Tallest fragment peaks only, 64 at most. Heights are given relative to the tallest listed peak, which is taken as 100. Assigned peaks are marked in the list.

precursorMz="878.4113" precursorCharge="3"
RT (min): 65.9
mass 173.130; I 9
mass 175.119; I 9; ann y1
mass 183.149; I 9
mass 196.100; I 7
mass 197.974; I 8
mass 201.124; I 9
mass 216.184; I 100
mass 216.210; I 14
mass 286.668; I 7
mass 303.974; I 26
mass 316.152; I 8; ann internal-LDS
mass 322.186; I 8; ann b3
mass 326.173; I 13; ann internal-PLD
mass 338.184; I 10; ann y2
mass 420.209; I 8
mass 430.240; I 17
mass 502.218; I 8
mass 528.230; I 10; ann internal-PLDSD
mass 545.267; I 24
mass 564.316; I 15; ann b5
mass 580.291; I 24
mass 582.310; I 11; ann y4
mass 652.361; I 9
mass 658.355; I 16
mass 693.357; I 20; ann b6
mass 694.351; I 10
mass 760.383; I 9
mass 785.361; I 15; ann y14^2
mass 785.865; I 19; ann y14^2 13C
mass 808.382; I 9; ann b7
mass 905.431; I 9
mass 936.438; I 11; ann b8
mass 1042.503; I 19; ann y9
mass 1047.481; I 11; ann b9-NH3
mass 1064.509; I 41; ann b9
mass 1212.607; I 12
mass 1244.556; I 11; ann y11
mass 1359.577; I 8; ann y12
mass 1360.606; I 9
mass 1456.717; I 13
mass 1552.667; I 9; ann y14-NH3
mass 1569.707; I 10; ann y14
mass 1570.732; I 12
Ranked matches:
1. HAIELEDQQPLDSDGSTNTMLYR [99%]
Monoisotopic mass: 2632.2075 Da; Error: +1.7 ppm; Explained intensity: 42%; Backbone bonds with an ion: 12 of 22; Protein: Delta-1-pyrroline-5-carboxylate dehydrogenase, mitochondrial (aldh4a1, Q7SY23); Protein positions: 169-191; Organism: Danio rerio

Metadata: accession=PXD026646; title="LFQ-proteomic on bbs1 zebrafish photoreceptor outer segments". The sample under study is from Danio rerio. Digestion of the proteins employed trypsin. Instrument: Q Exactive HF; fragmentation: HCD.